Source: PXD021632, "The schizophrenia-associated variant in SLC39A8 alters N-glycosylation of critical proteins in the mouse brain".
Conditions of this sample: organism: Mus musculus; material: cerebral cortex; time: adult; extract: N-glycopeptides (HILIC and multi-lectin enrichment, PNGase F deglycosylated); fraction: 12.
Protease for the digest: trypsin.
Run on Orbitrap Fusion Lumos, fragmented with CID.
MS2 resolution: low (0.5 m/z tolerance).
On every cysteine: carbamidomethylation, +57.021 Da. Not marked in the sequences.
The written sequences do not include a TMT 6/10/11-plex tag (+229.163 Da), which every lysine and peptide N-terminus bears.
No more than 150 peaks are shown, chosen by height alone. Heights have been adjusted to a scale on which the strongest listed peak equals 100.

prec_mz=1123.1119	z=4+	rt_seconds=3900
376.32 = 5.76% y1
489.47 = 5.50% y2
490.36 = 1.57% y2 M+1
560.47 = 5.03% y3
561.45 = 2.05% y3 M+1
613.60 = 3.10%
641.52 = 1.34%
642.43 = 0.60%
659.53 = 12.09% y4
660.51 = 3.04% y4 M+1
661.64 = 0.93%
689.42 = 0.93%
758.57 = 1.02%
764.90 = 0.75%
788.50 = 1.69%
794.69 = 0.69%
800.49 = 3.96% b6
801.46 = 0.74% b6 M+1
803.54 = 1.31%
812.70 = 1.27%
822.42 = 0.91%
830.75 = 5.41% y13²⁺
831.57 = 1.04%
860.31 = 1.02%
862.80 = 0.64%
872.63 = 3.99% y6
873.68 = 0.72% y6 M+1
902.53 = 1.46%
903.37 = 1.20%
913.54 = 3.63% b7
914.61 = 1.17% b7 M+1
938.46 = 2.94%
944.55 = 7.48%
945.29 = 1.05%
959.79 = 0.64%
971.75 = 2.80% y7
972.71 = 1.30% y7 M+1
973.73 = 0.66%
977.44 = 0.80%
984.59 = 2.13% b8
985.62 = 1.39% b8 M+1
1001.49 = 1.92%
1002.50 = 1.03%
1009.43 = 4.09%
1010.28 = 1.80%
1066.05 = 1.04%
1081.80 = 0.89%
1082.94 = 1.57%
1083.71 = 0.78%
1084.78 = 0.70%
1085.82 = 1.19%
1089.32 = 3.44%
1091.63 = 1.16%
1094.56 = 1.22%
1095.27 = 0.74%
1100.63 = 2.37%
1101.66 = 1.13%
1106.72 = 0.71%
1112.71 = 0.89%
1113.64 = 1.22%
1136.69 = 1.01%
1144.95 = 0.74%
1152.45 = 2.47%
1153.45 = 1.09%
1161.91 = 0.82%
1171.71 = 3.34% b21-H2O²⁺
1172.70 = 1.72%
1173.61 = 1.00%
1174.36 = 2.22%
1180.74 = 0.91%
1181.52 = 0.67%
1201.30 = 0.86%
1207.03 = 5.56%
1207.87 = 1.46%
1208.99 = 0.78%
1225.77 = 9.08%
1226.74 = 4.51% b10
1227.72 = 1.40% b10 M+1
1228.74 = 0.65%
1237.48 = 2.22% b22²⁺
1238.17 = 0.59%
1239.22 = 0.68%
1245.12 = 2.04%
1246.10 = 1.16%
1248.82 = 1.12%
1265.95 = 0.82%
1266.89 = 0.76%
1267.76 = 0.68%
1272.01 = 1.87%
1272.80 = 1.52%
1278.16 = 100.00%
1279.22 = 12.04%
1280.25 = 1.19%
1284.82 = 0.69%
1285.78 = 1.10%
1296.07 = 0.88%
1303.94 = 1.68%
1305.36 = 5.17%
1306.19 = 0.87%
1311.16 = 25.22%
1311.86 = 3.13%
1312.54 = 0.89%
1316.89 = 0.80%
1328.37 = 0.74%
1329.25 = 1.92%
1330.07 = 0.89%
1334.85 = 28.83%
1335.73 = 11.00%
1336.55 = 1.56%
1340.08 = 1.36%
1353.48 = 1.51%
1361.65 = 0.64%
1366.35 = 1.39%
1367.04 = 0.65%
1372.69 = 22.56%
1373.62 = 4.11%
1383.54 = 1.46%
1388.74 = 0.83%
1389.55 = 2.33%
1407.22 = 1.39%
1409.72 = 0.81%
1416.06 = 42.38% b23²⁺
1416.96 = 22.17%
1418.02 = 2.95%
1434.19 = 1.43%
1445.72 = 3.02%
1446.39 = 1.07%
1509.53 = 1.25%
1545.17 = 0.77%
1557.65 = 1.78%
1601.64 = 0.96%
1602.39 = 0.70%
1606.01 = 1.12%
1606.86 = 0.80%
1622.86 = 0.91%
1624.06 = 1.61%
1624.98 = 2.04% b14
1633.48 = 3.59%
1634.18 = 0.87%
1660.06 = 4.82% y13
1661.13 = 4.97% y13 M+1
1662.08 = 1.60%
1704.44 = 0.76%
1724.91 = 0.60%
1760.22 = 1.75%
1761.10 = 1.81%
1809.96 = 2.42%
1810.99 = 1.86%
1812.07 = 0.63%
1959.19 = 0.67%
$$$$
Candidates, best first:
#1 NNEGGVIAQ[Deamidated]LPSDVTSFNQTGLKPGEEYIVNVVALK, 0.30
#2 NNEGGVIAQLPSDVTSFN[Deamidated]QTGLKPGEEYIVNVVALK, 0.15
#3 NNEGGVIAQLPSDVTSFNQ[Deamidated]TGLKPGEEYIVNVVALK, 0.15
#4 NNEGGVIAQLPSDVTSFNQTGLKPGEEYIVN[Deamidated]VVALK, 0.15
#5 something unlisted, 0.25
Neutral mass: 4488.418 Da